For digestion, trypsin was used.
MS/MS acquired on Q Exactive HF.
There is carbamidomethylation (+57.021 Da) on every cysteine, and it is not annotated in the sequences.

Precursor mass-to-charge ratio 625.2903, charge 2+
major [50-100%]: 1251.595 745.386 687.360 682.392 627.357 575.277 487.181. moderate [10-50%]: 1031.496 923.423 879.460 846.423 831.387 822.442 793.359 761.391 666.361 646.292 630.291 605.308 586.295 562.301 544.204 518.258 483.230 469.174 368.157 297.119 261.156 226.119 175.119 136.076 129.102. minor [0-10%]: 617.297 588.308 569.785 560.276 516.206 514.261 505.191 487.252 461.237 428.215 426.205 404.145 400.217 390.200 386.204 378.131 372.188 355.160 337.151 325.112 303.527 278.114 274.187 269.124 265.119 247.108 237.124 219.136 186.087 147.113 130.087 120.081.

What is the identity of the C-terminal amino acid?
K (lysine).

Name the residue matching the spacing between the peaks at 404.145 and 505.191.
The gap amounts to 101.046; the matching residue is threonine (T) at residue mass 101.048.

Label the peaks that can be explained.
147.11,y1
261.16,y2
390.20,y3
461.24,y4
518.26,y5
575.28,y6
745.39,y8
846.42,y9
404.15,b3
505.19,b4
129.10,y1-H2O
130.09,y1-NH3
372.19,y3-H2O
487.18,b4-H2O
544.20,b5-H2O
186.09,int(GGA)
136.08,imm(Y)

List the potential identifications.
[-17.0265]-QEYTGLGGAENK (confidence 0.99)